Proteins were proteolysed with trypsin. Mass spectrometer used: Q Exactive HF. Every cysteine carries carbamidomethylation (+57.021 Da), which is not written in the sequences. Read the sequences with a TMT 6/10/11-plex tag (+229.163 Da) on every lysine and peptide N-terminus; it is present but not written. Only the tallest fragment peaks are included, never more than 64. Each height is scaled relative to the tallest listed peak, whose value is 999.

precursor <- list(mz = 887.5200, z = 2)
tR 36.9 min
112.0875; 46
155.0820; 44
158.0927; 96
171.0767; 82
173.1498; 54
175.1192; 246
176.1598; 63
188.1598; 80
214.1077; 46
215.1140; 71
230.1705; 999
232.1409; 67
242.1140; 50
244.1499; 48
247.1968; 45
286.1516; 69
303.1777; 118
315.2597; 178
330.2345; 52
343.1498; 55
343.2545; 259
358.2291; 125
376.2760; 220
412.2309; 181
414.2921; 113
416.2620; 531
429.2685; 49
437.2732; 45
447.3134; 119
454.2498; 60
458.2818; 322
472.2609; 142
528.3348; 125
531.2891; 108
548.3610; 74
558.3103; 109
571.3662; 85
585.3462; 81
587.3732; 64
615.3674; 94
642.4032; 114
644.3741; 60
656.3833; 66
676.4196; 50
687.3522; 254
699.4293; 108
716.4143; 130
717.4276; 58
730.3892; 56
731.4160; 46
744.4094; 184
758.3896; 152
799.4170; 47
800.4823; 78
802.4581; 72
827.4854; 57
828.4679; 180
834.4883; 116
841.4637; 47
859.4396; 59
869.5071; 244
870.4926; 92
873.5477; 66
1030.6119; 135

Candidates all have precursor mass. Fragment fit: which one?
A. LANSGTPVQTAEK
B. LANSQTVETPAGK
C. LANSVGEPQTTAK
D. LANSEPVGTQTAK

It is D, LANSEPVGTQTAK. For the b and y ions, the match counts are 6 for A, 5 for B, 7 for C and 12 for D.

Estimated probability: 0.90
Interpreted peaks: 230.1705 [whole tag] | 458.2818 [y7-H2O 2+] | 343.2545 [b1] | 376.2760 [y1] | 744.4094 [b5] | 315.2597 [a1] | 1030.6119 [y8] | 716.4143 [a5] | 528.3348 [b3] | 447.3134 [y2] | 834.4883 [y6] | 414.2921 [b2] | 615.3674 [b4] | 548.3610 [y3] | 587.3732 [a4] | 676.4196 [y4] | 841.4637 [b6]